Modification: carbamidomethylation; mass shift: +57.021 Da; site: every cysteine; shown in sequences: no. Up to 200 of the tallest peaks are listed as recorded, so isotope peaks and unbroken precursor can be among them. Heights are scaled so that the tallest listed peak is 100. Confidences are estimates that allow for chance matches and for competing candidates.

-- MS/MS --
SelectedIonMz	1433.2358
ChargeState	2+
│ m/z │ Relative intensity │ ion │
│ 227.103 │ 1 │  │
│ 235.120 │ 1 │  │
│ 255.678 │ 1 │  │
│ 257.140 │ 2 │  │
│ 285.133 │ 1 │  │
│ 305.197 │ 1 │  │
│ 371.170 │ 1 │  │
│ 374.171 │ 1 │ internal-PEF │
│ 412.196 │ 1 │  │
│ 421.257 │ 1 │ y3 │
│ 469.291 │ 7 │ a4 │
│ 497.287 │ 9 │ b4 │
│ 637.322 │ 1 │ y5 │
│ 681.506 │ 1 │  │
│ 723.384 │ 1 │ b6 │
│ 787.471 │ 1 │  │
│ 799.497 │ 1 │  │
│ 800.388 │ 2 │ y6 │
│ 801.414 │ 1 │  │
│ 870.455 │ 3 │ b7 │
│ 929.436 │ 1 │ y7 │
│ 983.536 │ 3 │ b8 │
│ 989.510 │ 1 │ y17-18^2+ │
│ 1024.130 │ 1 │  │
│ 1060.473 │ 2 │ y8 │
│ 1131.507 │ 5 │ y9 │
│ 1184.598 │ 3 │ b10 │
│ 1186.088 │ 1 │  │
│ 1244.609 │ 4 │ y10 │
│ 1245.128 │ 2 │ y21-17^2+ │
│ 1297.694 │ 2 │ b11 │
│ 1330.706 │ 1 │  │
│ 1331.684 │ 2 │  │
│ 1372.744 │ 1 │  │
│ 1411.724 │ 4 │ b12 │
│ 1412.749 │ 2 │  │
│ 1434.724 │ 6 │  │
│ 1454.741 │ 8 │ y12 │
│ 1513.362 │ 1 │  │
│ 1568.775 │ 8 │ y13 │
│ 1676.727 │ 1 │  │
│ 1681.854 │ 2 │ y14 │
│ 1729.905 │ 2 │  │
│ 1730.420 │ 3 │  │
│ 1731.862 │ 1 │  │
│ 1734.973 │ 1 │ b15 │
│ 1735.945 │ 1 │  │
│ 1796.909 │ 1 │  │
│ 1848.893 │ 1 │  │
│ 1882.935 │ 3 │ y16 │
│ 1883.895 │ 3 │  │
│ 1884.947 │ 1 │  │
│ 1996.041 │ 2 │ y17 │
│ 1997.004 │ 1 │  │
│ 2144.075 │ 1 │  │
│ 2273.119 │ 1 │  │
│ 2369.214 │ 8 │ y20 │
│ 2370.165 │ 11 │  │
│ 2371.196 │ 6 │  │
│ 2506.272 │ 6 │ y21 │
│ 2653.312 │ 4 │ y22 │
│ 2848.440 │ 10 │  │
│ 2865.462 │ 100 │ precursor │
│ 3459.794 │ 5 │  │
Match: IVFHPEFLSNINPLLAMEYSEFVR (99%)
Chemical formula: C135H201N31O36S | Mass error: -0.0 ppm | Share of listed intensity explained: 73% | Taxon: Nematostella vectensis | Measured neutral mass: 2864.457 Da | Stretches of unproven order: I1-V2, P5-E6, S9-N10, P13-L14, S20-E21, F22-R24

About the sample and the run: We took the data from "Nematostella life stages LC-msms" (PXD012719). In terms of species, the sample is from Nematostella vectensis. Protease used: trypsin. Instrument = Q Exactive. Fragment m/z values are singly charged equivalents where a charge could be assigned, and as recorded otherwise.